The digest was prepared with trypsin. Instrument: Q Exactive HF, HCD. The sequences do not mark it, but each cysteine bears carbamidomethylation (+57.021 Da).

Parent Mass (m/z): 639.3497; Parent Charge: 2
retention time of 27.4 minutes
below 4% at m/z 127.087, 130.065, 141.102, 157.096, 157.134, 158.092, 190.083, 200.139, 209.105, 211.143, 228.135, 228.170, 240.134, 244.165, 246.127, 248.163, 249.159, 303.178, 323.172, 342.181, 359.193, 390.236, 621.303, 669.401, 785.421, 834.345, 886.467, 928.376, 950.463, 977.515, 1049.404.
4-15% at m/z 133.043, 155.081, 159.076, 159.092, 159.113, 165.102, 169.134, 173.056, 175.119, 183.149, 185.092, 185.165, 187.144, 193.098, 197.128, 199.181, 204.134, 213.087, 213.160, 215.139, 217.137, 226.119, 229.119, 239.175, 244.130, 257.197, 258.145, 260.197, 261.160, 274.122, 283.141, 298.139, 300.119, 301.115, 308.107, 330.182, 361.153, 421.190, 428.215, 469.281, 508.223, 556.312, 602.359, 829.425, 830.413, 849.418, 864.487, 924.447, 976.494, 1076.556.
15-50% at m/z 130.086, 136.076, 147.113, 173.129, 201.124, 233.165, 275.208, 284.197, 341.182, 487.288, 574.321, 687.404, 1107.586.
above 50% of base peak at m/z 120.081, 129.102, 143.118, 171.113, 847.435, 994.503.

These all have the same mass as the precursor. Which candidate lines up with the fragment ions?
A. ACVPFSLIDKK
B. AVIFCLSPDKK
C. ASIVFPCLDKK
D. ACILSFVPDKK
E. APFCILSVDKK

(B)
Tally of matched b and y ions: 3 for A, 11 for B, 4 for C, 4 for D and 3 for E.

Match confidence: 99%
Assignments:
m/z 120.081: immonium F
m/z 129.102: y1-H2O
m/z 130.086: y1-NH3
m/z 133.043: immonium C(cam)
m/z 143.118: a2
m/z 147.113: y1
m/z 157.096: internal SP-CO
m/z 171.113: b2
m/z 173.129: internal LS-CO
m/z 185.092: internal SP
m/z 185.165: internal VI-CO
m/z 201.124: internal LS
m/z 213.087: internal PD
m/z 213.160: internal VI
m/z 233.165: internal IF-CO
m/z 244.130: internal DK
m/z 246.127: internal CL-CO
m/z 257.197: y2-H2O
m/z 261.160: internal IF
m/z 274.122: internal CL
m/z 275.208: y2
m/z 284.197: b3
m/z 300.119: internal SPD
m/z 308.107: internal FC
m/z 341.182: internal PDK
m/z 361.153: internal CLS
m/z 390.236: y3
m/z 421.190: internal IFC
m/z 428.215: internal SPDK
m/z 469.281: y4-H2O
m/z 487.288: y4
m/z 508.223: internal FCLS
m/z 556.312: y5-H2O
m/z 574.321: y5
m/z 687.404: y6
m/z 829.425: y7-H2O
m/z 830.413: y7-NH3
m/z 847.435: y7
m/z 976.494: y8-H2O
m/z 994.503: y8
m/z 1107.586: y9